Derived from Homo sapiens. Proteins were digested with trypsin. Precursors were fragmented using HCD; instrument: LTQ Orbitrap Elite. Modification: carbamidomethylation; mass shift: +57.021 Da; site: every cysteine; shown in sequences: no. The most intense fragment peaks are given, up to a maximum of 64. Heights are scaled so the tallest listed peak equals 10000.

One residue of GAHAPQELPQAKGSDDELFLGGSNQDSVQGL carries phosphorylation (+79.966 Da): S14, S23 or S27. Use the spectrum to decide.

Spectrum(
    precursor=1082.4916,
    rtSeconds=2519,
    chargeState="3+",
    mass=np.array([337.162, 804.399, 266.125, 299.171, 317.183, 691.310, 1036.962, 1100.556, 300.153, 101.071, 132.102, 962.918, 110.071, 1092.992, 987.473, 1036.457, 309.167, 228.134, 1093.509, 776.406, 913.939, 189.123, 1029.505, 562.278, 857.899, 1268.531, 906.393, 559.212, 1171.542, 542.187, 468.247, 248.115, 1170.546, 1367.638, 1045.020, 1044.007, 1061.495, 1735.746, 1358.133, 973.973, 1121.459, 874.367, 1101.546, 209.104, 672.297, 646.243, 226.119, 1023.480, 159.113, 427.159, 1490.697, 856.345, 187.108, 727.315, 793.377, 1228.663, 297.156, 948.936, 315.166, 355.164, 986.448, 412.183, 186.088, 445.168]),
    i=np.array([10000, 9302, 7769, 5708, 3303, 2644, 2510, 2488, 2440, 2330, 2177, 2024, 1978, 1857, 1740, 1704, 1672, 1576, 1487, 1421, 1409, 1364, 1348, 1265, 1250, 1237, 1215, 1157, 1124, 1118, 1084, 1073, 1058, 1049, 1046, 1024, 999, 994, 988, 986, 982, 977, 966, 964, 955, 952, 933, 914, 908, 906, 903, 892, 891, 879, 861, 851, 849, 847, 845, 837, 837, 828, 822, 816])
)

b(18)(2+) at 962.918, b(19)(2+) at 1036.457 and b(20)(2+) at 1092.992 will fit S14 but will not fit S23. Evidence: b(18)(2+) at 962.918, b(19)(2+) at 1036.457 and b(20)(2+) at 1092.992. Fits S14. Does not fit S27. The modification lies on S14, hence GAHAPQELPQAKGS(+79.97)DDELFLGGSNQDSVQGL.

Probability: 0.99
Explained peaks:
* 132.102 = y(1)
* 189.123 = y(2)
* 317.183 = y(3)
* 1061.495 = y(11)
* 1490.697 = y(28)(2+)
* 266.125 = b(3)
* 337.162 = b(4)
* 562.278 = b(6)
* 691.310 = b(7)
* 804.399 = b(8)
* 1029.505 = b(10)
* 1100.556 = b(11)
* 1228.663 = b(12)
* 906.393 = b(17)(2+)
* 962.918 = b(18)(2+)
* 1036.457 = b(19)(2+)
* 1092.992 = b(20)(2+)
* 299.171 = y(3)-H2O
* 300.153 = y(3)-NH3
* 986.448 = y(10)-H2O
* 248.115 = b(3)-H2O
* 913.939 = b(18)-H3PO4(2+)
* 987.473 = b(19)-H3PO4(2+)
* 1044.007 = b(20)-H3PO4(2+)
* 101.071 = a(2)
* 309.167 = a(4)
* 776.406 = a(8)
* 159.113 = internal-SV-CO
* 186.088 = internal-QG
* 187.108 = internal-SV
* 209.104 = internal-AH
* 226.119 = internal-PQ
* 228.134 = internal-VQ
* 297.156 = internal-APQ
* 315.166 = internal-SVQ
* 355.164 = internal-PQE
* 445.168 = internal-SNQD
* 468.247 = internal-PQEL
* 110.071 = Imm-H
* 1036.962 = b(19)(2+)+i